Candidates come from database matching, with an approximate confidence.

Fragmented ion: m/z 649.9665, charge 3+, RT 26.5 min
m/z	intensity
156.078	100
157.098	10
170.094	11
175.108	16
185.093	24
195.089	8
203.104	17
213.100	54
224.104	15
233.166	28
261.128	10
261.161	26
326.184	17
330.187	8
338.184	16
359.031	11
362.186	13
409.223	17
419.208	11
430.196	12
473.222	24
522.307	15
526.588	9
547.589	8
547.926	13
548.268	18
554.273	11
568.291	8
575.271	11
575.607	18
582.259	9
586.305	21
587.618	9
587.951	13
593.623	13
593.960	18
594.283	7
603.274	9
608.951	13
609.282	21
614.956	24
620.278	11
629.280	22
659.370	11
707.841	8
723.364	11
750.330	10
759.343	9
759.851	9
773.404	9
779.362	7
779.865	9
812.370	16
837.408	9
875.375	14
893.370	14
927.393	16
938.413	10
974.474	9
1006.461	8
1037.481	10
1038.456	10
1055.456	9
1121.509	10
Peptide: no reliable match
Measured neutral mass: 1946.878 Da

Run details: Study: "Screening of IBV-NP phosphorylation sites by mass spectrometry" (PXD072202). Species listed for the study: Influenza B virus and Influenza B virus (B/Yamanashi/61/2008). Sample details: strain: B/Yamanashi/61/2008; extract: in-gel tryptic digest. Proteolysis: trypsin. Instrument for these spectra: Q Exactive.